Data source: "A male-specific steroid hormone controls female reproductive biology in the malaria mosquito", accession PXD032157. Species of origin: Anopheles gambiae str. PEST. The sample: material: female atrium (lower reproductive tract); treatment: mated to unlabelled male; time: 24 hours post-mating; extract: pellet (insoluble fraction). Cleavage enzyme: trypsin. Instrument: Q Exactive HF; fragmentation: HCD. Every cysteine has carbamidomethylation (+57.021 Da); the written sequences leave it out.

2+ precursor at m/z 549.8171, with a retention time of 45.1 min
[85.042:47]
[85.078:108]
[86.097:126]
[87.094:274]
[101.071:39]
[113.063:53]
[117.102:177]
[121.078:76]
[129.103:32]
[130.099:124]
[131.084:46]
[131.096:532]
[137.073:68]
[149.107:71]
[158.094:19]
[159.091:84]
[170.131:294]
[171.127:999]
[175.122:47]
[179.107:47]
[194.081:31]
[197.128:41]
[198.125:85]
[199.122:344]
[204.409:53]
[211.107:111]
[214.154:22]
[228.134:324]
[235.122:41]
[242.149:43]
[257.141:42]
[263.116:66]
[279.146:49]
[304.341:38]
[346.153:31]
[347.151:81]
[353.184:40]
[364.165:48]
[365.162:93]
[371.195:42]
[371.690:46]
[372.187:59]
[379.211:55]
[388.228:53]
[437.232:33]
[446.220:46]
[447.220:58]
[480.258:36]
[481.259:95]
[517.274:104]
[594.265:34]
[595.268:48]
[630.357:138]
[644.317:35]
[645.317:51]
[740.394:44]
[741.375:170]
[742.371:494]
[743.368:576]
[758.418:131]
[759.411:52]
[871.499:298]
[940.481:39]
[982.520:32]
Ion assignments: 175.12 [y1 +R]; 517.27 [y4 +E[Methyl]QA]; 630.36 [y5 +I]; 758.42 [y6 +Q]; 871.50 [y7 +L]; 228.13 [b2 +VQ]; 158.09 [y1-NH3]; 371.20 [y6-NH3++]; 211.11 [b2-NH3]; 86.10 [imm(L/I)]; 101.07 [imm(Q)]
Best hit: VQLQIE[Methyl]QAR
Confidence: 80%